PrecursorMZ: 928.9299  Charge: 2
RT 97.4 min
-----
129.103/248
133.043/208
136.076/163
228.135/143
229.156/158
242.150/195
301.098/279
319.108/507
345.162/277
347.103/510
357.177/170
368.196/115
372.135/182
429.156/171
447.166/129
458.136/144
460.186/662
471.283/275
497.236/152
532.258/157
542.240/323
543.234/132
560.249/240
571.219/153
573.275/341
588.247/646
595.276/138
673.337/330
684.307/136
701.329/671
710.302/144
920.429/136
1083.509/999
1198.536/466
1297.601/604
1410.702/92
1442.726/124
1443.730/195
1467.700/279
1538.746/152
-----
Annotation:
- y5, 595.276
- y6, 710.302
- y9, 1083.509
- y10, 1198.536
- y11, 1297.601
- y12, 1410.702
- y13, 1467.700
- y14, 1538.746
- b3, 319.108
- b5, 447.166
- b6, 560.249
- y1-H2O, 129.103
- b3-H2O, 301.098
- b4-H2O, 372.135
- b5-H2O, 429.156
- b6-H2O, 542.240
- a1, 133.043
- a6, 532.258
- p-NH3(2+), 920.429
- internal AGI, 242.150
- Y immonium, 136.076
Top candidate: C[+57.0215]GTAGIVDPYLDSEMTK
Certainty: near certain, 99%
PTMs: carbamidomethylation on C1
Chemical formula: C78H125N19O29S2
Intensity explained: 52%
Cleavages seen: 8 of 16
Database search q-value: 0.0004
Stretches of unproven order: C1-T3, P9-L11, S13-K17

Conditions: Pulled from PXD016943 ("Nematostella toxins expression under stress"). The biological material was derived from Nematostella vectensis. Sample details: material: whole polyps (3 females pooled); strain: North Carolina population; treatment: control (20 °C, normal conditions). Protein cleavage by trypsin. Fragment spectra were generated by HCD and measured on Q Exactive.